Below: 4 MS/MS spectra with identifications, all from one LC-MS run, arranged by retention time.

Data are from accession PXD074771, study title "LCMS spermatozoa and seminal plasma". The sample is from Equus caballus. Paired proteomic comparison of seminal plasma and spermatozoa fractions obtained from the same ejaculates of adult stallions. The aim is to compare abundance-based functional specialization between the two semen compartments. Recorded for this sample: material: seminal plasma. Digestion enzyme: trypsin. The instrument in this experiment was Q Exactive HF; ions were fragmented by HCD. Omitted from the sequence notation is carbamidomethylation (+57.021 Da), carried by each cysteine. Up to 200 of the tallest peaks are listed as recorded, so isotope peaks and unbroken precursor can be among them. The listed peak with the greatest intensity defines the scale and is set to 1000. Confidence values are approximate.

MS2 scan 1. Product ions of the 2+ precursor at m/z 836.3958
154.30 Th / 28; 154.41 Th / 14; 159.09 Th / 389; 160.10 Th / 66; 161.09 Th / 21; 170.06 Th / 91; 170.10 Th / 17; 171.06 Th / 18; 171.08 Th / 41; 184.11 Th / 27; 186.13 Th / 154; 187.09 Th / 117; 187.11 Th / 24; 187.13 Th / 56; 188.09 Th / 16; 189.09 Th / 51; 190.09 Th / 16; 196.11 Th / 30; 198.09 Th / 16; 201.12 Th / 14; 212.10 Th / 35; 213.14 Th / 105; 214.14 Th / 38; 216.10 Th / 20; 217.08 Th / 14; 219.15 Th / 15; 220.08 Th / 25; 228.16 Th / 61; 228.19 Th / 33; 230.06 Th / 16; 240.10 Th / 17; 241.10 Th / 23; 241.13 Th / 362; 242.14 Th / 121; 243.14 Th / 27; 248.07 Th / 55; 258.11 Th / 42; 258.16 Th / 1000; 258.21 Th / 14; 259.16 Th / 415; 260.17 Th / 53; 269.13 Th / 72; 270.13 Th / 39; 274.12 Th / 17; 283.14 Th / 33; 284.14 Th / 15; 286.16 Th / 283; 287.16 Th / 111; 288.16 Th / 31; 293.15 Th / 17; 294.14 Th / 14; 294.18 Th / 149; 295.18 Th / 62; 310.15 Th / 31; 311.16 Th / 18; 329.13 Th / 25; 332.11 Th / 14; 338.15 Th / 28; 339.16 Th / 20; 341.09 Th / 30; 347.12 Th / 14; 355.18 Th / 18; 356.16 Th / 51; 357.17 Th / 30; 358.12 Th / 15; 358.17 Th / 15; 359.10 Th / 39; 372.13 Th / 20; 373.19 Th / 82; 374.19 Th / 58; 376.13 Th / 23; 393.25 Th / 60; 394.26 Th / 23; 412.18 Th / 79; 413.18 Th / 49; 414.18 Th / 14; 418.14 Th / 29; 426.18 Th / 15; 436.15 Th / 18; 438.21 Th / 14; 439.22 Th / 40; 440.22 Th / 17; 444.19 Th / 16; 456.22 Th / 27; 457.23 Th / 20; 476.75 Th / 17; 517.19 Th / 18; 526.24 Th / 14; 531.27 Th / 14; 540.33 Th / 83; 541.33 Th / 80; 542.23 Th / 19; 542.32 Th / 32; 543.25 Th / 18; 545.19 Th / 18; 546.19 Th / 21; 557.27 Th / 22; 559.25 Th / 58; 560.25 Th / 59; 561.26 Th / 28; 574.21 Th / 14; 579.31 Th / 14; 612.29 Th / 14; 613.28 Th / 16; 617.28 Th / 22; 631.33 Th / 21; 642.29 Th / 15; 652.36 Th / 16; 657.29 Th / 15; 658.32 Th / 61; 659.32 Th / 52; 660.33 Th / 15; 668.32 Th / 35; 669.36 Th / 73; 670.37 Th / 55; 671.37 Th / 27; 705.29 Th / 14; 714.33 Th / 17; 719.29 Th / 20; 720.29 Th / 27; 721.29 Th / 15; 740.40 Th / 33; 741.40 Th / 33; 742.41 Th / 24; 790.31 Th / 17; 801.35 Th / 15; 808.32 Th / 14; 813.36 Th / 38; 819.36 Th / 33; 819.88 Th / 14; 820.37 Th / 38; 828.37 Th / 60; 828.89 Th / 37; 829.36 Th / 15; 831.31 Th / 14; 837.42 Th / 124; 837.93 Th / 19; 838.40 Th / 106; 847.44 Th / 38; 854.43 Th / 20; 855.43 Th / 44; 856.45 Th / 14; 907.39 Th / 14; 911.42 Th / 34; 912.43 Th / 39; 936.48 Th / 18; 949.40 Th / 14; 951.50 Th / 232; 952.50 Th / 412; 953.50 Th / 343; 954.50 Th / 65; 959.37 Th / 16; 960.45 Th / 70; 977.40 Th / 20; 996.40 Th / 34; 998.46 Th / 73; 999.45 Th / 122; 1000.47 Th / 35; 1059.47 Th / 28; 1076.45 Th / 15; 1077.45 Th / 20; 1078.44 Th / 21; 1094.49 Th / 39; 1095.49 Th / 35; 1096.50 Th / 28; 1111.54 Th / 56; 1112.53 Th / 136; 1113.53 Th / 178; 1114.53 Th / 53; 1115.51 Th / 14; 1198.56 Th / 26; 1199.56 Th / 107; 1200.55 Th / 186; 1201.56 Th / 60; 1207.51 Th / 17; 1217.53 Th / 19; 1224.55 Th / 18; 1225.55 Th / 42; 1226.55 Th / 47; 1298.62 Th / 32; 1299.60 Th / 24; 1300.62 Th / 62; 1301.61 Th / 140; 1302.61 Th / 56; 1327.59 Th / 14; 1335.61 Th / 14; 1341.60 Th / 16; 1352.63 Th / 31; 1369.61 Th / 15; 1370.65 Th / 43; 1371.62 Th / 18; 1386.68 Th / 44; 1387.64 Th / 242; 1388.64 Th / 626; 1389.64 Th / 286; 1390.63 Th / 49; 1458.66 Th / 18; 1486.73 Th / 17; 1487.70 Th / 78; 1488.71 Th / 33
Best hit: WVSTSCPNAEFVFK
Match confidence: very strong, 99%
Mods: only the fixed ones
Elemental formula: C77H110N18O22S
Error: +0.5 ppm
Precursor neutral mass: 1670.777 Da
Labelled peaks: 294.18 -> y2 | 393.25 -> y3 | 540.33 -> y4 | 669.36 -> y5 | 740.40 -> y6 | 854.43 -> y7 | 951.50 -> y8 | 1111.54 -> y9 | 1198.56 -> y10 | 1299.60 -> y11 | 286.16 -> b2 | 373.19 -> b3 | 1094.49 -> y9-17 | 1369.61 -> y12-17 | 355.18 -> b3-18 | 456.22 -> b4-18 | 543.25 -> b5-18 | 258.16 -> a2 | 283.14 -> internal PNA | 372.13 -> internal CPN | 412.18 -> internal PNAE | 559.25 -> internal PNAEF | 658.32 -> internal PNAEFV | 159.09 -> immonium W | 160.10 -> immonium W+i | 259.16 -> a2+i | 260.17 -> a2+2i | 287.16 -> b2+i | 288.16 -> b2+2i | 295.18 -> y2+i | 394.26 -> y3+i | 659.32 -> internal PNAEFV+i | 660.33 -> internal PNAEFV+2i

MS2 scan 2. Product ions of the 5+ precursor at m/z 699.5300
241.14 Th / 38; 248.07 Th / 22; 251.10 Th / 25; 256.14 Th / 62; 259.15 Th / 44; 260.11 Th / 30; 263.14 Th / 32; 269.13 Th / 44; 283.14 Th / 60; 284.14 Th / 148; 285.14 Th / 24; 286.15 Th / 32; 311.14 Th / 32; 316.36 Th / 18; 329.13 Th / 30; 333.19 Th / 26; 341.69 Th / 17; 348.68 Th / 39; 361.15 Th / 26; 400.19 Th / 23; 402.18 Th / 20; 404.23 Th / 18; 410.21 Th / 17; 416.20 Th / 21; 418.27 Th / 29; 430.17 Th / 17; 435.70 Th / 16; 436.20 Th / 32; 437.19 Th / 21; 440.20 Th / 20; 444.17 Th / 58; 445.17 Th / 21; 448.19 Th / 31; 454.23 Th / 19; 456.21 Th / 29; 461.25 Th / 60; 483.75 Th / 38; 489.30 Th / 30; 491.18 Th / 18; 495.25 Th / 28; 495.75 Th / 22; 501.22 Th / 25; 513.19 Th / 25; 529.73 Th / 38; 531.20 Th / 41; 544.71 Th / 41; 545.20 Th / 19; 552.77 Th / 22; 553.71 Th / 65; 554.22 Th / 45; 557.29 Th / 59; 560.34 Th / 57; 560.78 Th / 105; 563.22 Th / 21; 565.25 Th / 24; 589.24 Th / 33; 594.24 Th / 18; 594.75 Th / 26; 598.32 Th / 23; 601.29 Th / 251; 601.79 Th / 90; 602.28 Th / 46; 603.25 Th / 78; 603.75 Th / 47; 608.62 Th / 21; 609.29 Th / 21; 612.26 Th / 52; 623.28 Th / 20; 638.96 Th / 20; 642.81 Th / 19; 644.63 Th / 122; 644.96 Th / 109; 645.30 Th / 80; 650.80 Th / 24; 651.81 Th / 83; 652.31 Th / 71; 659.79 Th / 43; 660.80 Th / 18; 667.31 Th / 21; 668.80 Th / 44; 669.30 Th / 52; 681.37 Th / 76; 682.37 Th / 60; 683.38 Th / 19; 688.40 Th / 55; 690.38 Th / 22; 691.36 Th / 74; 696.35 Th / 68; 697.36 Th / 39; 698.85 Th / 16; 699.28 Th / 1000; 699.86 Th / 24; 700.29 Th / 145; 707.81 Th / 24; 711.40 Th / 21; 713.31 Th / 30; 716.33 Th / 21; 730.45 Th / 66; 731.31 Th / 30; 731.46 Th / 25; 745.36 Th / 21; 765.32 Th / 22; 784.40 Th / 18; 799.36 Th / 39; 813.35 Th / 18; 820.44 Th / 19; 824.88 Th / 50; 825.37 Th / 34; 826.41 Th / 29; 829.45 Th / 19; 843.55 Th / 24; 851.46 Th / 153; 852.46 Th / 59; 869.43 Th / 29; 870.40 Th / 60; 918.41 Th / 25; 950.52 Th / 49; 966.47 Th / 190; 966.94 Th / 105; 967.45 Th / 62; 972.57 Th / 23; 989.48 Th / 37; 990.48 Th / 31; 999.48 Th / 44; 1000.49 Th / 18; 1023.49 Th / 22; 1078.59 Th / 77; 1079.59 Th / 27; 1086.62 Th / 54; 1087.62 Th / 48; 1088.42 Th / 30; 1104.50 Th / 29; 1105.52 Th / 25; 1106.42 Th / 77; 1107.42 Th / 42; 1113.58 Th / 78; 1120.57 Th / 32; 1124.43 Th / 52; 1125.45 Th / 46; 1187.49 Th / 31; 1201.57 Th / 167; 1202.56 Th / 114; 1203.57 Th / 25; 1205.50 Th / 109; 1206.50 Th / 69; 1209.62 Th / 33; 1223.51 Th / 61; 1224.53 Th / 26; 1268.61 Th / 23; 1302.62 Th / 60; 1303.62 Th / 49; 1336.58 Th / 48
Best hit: TYHTCTTDGSVLLIPWCSVTPDYDLHGAWK
Match confidence: strong, 90%
Mods: only the fixed ones
Elemental formula: C157H229N39O48S2
Error: +0.5 ppm
Precursor neutral mass: 3492.614 Da
Labelled peaks: 333.19 -> y2 | 404.23 -> y3 | 461.25 -> y4 | 598.32 -> y5 | 711.40 -> y6 | 826.41 -> y7 | 989.48 -> y8 | 495.25 -> y8^2 | 1104.50 -> y9 | 552.77 -> y9^2 | 1201.57 -> y10 | 601.29 -> y10^2 | 1302.62 -> y11 | 651.81 -> y11^2 | 824.88 -> y14^2 | 644.63 -> y16^3 | 402.18 -> b3 | 1124.43 -> b10 | 1223.51 -> b11 | 612.26 -> b11^2 | 1336.58 -> b12 | 668.80 -> b12^2 | 642.81 -> y11-18^2 | 1106.42 -> b10-18 | 553.71 -> b10-18^2 | 1205.50 -> b11-18 | 603.25 -> b11-18^2 | 659.79 -> b12-18^2 | 716.33 -> b13-18^2 | 444.17 -> internal PWC | 448.19 -> internal CSVT | 491.18 -> internal PDYD | 531.20 -> internal PWCS | 445.17 -> internal PWC+i | 554.22 -> b10-18^2+i | 601.79 -> y10^2+i | 603.75 -> b11-18^2+i | 644.96 -> y16^3+i | 645.30 -> y16^3+2i | 652.31 -> y11^2+i | 669.30 -> b12^2+i | 825.37 -> y14^2+i | 990.48 -> y8+i | 1107.42 -> b10-18+i | 1202.56 -> y10+i | 1206.50 -> b11-18+i | 1303.62 -> y11+i

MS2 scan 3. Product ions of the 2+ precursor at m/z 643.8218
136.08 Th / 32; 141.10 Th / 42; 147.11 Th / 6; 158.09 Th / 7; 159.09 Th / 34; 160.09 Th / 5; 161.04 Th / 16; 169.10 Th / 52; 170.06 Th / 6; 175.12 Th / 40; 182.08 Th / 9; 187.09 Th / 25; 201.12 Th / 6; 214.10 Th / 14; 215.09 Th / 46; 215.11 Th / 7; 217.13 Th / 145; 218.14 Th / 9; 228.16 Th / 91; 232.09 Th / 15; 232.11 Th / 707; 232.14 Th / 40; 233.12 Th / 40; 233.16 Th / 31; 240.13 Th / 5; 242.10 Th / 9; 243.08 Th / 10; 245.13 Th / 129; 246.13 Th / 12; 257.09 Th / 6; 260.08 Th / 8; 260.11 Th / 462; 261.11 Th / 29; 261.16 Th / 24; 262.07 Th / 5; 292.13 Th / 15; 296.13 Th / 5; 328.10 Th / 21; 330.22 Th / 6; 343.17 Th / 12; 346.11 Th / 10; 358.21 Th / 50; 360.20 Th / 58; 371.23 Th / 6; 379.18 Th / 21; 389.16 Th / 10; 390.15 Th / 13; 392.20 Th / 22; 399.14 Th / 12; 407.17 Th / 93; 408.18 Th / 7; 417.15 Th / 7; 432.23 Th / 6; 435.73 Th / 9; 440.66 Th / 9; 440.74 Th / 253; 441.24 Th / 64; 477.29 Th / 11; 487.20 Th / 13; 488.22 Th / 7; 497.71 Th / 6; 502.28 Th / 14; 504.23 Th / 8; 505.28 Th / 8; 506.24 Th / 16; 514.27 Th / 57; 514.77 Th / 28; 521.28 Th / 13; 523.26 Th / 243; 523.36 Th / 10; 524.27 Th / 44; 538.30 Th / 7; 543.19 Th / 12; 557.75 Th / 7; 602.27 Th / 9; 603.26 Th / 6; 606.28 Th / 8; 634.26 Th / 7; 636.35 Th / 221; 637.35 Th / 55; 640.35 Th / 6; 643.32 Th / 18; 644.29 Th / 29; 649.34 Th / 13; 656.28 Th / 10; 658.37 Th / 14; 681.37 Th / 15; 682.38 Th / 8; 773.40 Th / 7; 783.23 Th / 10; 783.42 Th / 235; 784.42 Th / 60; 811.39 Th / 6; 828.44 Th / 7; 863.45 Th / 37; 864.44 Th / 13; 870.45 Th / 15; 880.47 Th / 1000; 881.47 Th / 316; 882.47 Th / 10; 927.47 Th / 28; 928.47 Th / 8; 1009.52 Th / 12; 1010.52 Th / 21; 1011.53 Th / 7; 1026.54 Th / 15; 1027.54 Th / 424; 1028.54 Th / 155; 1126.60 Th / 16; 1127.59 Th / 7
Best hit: CVFPFIYQGR
Match confidence: very strong, 99%
Mods: only the fixed ones
Elemental formula: C61H87N15O14S
Error: +1.0 ppm
Precursor neutral mass: 1285.629 Da
Labelled peaks: 175.12 -> y1 | 232.14 -> y2 | 360.20 -> y3 | 523.26 -> y4 | 636.35 -> y5 | 783.42 -> y6 | 880.47 -> y7 | 440.74 -> y7^2 | 1027.54 -> y8 | 514.27 -> y8^2 | 1126.60 -> y9 | 260.11 -> b2 | 407.17 -> b3 | 158.09 -> y1-17 | 215.11 -> y2-17 | 343.17 -> y3-17 | 506.24 -> y4-17 | 242.10 -> b2-18 | 389.16 -> b3-18 | 232.11 -> a2 | 379.18 -> a3 | 217.13 -> internal FP-28 | 233.16 -> internal FI-28 | 245.13 -> internal FP | 261.16 -> internal FI | 292.13 -> internal YQ | 358.21 -> internal PFI | 392.20 -> internal FPF | 505.28 -> internal FPFI | 521.28 -> internal PFIY | 649.34 -> internal PFIYQ | 136.08 -> immonium Y | 218.14 -> internal FP-28+i | 233.12 -> a2+i | 246.13 -> internal FP+i | 261.11 -> b2+i | 408.18 -> b3+i | 441.24 -> y7^2+i | 514.77 -> y8^2+i | 524.27 -> y4+i | 637.35 -> y5+i | 784.42 -> y6+i | 881.47 -> y7+i | 882.47 -> y7+2i | 1028.54 -> y8+i

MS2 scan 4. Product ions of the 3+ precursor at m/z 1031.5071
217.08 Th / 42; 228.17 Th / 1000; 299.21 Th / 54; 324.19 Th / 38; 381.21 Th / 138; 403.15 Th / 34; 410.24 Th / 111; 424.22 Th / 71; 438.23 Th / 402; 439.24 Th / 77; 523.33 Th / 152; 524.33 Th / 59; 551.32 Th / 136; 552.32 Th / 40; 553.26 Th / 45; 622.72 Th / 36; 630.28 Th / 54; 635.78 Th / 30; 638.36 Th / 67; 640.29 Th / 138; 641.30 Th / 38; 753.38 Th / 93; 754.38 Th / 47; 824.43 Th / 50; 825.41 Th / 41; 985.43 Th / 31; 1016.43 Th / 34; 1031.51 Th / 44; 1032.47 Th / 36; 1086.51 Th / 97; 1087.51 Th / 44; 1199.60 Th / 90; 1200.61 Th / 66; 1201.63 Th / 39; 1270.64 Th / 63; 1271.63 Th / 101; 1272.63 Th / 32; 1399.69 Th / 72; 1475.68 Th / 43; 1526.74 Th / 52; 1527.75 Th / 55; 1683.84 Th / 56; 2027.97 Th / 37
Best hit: [Gln->pyro-Glu]-QLVGGISEADISEQGVQQALDFALSEYNK
Match confidence: very strong, 99%
Mods: cyclisation to pyroglutamate on the N-terminus
Elemental formula: C135H210N34O49
Error: +0.3 ppm
Precursor neutral mass: 3091.499 Da
Labelled peaks: 424.22 -> y3 | 553.26 -> y4 | 640.29 -> y5 | 753.38 -> y6 | 824.43 -> y7 | 1086.51 -> y9 | 1199.60 -> y10 | 1270.64 -> y11 | 1526.74 -> y13 | 324.19 -> b3 | 381.21 -> b4 | 438.23 -> b5 | 551.32 -> b6 | 638.36 -> b7 | 410.24 -> a5 | 523.33 -> a6 | 1031.51 -> precursor^3 | 217.08 -> internal SE | 403.15 -> internal SEAD | 439.24 -> b5+i | 524.33 -> a6+i | 552.32 -> b6+i | 641.30 -> y5+i | 754.38 -> y6+i | 1087.51 -> y9+i | 1527.75 -> y13+i